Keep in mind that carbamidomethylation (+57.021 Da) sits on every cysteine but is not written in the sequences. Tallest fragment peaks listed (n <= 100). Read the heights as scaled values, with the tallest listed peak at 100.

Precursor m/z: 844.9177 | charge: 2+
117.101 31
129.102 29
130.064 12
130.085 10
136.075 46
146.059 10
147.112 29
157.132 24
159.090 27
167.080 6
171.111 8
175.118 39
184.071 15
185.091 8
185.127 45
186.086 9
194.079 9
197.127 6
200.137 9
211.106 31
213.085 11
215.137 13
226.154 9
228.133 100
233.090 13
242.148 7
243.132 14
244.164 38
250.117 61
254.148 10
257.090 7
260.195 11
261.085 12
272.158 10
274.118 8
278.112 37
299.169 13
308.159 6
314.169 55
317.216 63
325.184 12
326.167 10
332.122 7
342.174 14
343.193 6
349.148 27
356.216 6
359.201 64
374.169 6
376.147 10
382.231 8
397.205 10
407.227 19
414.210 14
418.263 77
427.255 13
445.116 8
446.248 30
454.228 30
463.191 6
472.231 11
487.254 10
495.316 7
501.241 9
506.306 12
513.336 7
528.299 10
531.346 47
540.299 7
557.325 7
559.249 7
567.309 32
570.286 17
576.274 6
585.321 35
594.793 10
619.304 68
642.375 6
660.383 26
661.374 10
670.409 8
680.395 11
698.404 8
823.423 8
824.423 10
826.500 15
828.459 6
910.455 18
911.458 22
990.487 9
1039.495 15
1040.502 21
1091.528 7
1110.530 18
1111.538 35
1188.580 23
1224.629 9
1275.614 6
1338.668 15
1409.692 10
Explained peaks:
b2+	228.133
y5+	619.304
imm(Y)	136.075
y2+	244.164
b2-NH3+	211.106
y1-H2O+	129.102
y1+	147.112
imm(W)	159.090
y11+	1188.580
y3+	407.227
internal-PTGTNV	570.286
b3+	414.210
internal-PDY	376.147
y11++	594.793
y1-NH3+	130.085
y9+	990.487
a2+	200.137
y2-H2O+	226.154
b4+	501.241
y10+	1091.528
y12+	1275.614
Ranking:
* VQWSPTGTNVPDYPK: 99%
Modifications: none
Formula: C77H113N19O24
Theoretical neutral mass: 1687.8206 Da
Precursor mass error: +0.2 ppm
Intensity explained: 27%
Backbone bonds with an ion: 9 of 14
Likely interfering peptide: NYANLAESYSTIPSR (2+, m/z 843.41): y1+ 175.118, b2+ 278.112, b3+ 349.148, y3+ 359.201, b4+ 463.191, b5+ 576.274, y7+ 823.423, y8+ 910.455, y9+ 1039.495, y10+ 1110.530

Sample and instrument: Digested with trypsin. Which instrument and fragmentation? Q Exactive and HCD.